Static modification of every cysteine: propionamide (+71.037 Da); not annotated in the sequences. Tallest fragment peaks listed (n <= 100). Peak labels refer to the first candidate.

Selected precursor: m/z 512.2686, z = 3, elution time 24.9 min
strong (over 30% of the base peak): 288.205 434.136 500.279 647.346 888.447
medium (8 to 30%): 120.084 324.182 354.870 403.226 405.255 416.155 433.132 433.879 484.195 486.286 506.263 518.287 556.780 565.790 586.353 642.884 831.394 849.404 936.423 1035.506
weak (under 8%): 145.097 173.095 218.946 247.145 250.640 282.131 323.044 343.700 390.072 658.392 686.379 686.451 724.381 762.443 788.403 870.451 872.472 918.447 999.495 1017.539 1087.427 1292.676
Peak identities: y2 = 288.205, y3 = 403.226, y4 = 500.279, y4(2+) = 250.640, y5 = 647.346, y5(2+) = 324.182, y7 = 849.404, y8 = 936.423, b3 = 405.255, b6 = 686.379, b6(2+) = 343.700, b8 = 888.447, b9 = 1035.506, y7-H2O = 831.394, y8-H2O = 918.447, y10-H2O(2+) = 556.780, b8-H2O = 870.451, a6 = 658.392, parent-H2O(3+) = 506.263
Best match: KLYPPSSDFPDLR - very strong
Modified residues: none; Formula: C71H107N17O21; Calculated mass: 1533.7827 Da; Error: +0.8 ppm; Intensity explained: 57%; Bonds covered: 7 of 12; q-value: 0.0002; Source protein: Creatine kinase S-type, mitochondrial (ckmt2a, A0A8C4E240)

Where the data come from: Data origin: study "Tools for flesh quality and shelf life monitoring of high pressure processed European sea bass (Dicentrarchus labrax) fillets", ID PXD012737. Sample from Dicentrarchus labrax. Sample details: run type: pooled QC. Digest: trypsin. The spectra were recorded on TripleTOF 5600.